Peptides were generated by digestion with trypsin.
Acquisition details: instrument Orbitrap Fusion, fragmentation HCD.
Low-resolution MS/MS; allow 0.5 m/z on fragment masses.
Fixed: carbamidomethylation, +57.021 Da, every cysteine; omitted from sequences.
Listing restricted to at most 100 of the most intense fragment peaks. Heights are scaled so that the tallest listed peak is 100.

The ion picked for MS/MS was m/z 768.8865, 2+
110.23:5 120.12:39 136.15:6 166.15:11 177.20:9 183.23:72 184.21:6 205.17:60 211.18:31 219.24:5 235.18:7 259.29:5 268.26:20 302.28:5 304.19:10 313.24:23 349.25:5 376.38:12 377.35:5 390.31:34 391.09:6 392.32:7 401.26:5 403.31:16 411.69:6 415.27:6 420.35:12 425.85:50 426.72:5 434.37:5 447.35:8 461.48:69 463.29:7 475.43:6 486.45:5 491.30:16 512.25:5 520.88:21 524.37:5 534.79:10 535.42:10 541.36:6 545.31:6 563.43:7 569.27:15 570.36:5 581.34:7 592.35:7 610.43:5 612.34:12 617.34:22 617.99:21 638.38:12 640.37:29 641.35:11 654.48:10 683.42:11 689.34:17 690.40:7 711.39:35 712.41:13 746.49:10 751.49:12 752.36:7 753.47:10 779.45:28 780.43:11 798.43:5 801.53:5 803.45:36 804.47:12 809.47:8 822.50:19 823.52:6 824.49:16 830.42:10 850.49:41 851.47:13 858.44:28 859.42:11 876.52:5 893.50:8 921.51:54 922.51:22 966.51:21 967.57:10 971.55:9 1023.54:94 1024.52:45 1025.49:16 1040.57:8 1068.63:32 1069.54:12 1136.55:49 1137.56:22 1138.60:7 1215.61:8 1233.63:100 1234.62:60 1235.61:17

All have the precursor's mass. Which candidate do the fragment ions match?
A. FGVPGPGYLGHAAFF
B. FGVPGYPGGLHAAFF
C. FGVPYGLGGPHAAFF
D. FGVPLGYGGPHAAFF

D - FGVPLGYGGPHAAFF. The counts of b and y ions that match are 14 for A, 12 for B, 15 for C and 18 for D.

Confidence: 99%
What each peak is:
110.23	H immonium
136.15	Y immonium
166.15	y1
177.20	a2
205.17	b2
304.19	b3
313.24	y2
401.26	b4
486.45	a5
512.25	y10++
592.35	y5
617.34	y12++
689.34	y6
690.40	y6 isotope
746.49	y7
803.45	y8
804.47	y8 isotope
830.42	b9-H2O
966.51	y9
967.57	y9 isotope
1023.54	y10
1024.52	y10 isotope
1136.55	y11
1137.56	y11 isotope
1215.61	y12-H2O
1233.63	y12
1234.62	y12 isotope